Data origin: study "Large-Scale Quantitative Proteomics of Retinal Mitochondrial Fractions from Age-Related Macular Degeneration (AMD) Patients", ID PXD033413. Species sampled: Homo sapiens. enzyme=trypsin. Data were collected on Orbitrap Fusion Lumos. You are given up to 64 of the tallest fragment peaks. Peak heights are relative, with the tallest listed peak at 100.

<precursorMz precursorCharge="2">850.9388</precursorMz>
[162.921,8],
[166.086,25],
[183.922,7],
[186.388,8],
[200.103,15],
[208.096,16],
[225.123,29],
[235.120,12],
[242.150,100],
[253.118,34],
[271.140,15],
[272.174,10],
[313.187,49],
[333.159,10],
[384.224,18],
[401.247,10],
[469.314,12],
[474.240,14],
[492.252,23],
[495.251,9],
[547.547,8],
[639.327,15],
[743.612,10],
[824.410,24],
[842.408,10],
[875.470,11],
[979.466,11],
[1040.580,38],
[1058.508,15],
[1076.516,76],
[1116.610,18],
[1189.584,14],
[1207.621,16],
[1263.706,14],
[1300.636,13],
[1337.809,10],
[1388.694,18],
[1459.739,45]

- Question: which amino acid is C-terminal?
  F, that is, phenylalanine.

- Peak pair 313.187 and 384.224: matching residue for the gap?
  Gap of 71.037 observed, consistent with residue mass 71.037 for alanine (A).

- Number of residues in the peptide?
  It contains 16 residues.

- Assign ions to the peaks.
  166.086 is y1 +F, 253.118 is y2 +S, 842.408 is y8, 979.466 is y9 +H, 1076.516 is y10 +P, 1189.584 is y11 +L, 1388.694 is y13 +AQ, 1459.739 is y14 +A, 242.150 is b2 +LQ, 313.187 is b3 +A, 384.224 is b4 +A, 1116.610 is b11, 1263.706 is b12 +F, 1058.508 is y10-H2O, 1300.636 is y12-NH3, 225.123 is b2-NH3, 495.251 is b5-NH3, 200.103 is internal QA, 235.120 is internal PH, 271.140 is internal QAA, 639.327 is internal PHTGVF

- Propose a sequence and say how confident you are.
  LQAAQLPHTGVFGQSF - 99%

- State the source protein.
  Macrosialin (CD68, P34810), residues 297 to 312.

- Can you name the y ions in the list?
  y1, y2, y8, y9, y10, y11, y13 and y14.

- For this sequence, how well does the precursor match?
  Referenced to the computed m/z of 850.9414, the error is -3.0 ppm.

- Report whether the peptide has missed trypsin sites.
  Zero missed sites.